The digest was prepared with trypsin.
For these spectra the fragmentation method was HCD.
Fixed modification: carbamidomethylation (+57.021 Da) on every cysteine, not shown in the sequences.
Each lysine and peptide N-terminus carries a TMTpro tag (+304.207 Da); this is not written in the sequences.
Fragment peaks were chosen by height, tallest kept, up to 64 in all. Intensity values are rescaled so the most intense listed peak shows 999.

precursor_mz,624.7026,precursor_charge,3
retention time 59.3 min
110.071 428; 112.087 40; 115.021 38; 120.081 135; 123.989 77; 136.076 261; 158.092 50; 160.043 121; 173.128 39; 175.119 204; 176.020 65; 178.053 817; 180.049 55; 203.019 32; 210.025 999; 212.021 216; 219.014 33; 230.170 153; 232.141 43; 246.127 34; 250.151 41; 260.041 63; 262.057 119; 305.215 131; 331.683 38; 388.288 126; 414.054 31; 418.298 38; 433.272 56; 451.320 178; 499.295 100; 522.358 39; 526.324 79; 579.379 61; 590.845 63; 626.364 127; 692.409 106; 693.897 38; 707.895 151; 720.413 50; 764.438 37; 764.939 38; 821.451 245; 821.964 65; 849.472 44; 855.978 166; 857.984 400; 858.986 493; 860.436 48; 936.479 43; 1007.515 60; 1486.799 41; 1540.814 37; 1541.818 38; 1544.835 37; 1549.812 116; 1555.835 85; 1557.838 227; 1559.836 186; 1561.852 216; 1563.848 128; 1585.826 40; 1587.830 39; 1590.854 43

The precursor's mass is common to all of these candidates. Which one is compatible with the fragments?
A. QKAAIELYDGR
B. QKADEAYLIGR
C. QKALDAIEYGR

(B)
Matched b and y ion counts: 6 for A, 13 for B and 6 for C.

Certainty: confident, 99%
Peaks accounted for: 136.076 Imm-Y; 821.451 y7; 175.119 y1; 707.895 b7++; 305.215 tag ion; 626.364 b6++; 692.409 y6; 526.324 b4++; 590.845 b5++; 1007.515 y9; 433.272 b1; 720.413 y10++; 158.092 y1-NH3; 232.141 y2; 936.479 y8; 112.087 Imm-R-NH3; 764.939 b8++ M+1; 764.438 b8++